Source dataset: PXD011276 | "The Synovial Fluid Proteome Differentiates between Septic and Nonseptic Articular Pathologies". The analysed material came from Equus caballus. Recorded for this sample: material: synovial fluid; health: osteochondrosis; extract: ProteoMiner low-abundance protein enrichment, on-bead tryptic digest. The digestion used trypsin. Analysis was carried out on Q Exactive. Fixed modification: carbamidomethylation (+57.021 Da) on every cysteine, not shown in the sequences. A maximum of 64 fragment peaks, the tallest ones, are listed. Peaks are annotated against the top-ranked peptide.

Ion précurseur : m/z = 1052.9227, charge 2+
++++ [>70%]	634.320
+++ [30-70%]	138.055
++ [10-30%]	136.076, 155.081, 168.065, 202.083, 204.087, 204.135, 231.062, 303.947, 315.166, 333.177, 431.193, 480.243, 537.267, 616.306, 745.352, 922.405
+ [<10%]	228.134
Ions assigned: y(2) +GK 204.135 | y(3) +E 333.177 | y(4) +F 480.243 | y(5) +G 537.267 | y(6) +P 634.320 | y(8) +CQ 922.405 | b(2) +DD 231.062 | y(3)-18 315.166 | y(6)-18 616.306 | y(7)-17 745.352 | internal-PG 155.081 | internal-NS 202.083 | internal-IN 228.134 | internal-PGFE 431.193 | imm. Y 136.076
Peptide call: DDINSYECWCQPGFEGK
Confidence in the match: strong, 90%
Intensity explained: 77%; Protein: Coagulation factor IX (F9, F6RFT9); Protein positions: 110-126